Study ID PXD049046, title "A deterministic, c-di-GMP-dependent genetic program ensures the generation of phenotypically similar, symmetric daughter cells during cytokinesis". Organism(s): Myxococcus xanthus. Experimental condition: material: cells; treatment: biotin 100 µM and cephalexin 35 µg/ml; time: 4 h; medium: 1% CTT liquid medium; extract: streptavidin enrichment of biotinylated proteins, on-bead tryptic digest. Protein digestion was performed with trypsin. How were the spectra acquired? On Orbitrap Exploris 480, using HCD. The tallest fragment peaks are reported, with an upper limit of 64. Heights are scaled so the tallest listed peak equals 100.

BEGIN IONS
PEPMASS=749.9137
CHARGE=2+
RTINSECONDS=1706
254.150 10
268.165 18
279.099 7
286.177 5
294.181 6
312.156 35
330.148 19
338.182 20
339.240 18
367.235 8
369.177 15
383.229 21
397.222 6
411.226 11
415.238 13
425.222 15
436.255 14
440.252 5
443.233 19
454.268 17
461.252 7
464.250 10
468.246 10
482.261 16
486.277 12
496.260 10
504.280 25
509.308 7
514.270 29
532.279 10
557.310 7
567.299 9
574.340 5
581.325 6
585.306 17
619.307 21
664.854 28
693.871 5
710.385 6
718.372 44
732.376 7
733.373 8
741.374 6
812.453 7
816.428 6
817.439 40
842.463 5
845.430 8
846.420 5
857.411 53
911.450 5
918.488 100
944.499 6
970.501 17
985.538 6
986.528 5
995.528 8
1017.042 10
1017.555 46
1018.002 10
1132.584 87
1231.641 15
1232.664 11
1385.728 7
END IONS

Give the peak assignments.
y8 918.488; y10 1132.584; y9 1017.555; y6 718.372; y7 817.439; PVD internal 312.156; y12++ 664.854; y4 504.280; y5 619.307; a4 339.240; b3 268.165; a5 454.268; b5 482.261; y11 1231.641; GPVD internal 369.177; PVDV internal 411.226; b5-H2O 464.250; GPV internal 254.150; b4 367.235; b10 995.528; y13 1385.728; b6 581.325

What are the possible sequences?
LGPVDVTVVDSLER, probability 90%

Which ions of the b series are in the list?
b3, b4, b5, b6 and b10.

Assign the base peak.
Peak m/z 918.488 -> y8: the last 8 residues (TVVDSLER), charge 1+.

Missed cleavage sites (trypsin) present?
None were missed.

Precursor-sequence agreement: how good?
m/z (calc) = 749.9092; error = +6.0 ppm.